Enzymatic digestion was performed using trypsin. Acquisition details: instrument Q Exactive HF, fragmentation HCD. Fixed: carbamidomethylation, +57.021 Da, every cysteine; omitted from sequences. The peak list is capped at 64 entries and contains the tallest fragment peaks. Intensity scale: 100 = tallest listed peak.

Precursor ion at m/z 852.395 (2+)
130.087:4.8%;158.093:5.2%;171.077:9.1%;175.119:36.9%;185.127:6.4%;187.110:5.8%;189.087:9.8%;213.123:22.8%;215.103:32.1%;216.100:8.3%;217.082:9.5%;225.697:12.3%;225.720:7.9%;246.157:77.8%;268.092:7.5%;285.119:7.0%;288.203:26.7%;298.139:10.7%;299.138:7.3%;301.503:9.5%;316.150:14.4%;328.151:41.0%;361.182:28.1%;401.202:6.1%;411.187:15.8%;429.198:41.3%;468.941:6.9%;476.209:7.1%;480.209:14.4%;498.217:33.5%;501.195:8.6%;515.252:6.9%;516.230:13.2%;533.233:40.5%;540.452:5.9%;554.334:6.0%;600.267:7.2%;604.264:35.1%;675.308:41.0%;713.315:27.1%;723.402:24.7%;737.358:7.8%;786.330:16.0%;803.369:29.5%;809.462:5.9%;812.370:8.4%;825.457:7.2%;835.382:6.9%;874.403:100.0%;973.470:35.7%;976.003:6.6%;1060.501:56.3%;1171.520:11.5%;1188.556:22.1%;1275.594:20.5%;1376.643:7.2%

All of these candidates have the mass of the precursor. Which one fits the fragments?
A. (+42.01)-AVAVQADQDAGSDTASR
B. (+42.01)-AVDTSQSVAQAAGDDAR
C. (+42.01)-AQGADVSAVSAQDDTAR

Candidate B.

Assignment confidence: 99%
Assignments: y1-NH3 (158.093); int TS-H2O (171.077); y1 (175.119); a2 (185.127); int TS (189.087); b2 (213.123); int VD (215.103); int SQ (216.100); int DT (217.082); y2 (246.157); int VDT-H2O (298.139); int VDT (316.150); b3 (328.151); y3 (361.182); a4 (401.202); b4-H2O (411.187); b4 (429.198); y4 (476.209); b5-H2O (498.217); b5 (516.230); y5 (533.233); y6 (604.264); y7 (675.308); b7-H2O (713.315); y8-NH3 (786.330); y8 (803.369); b8-H2O (812.370); y9 (874.403); y10 (973.470); y11 (1060.501); y12 (1188.556); y13 (1275.594); y14 (1376.643)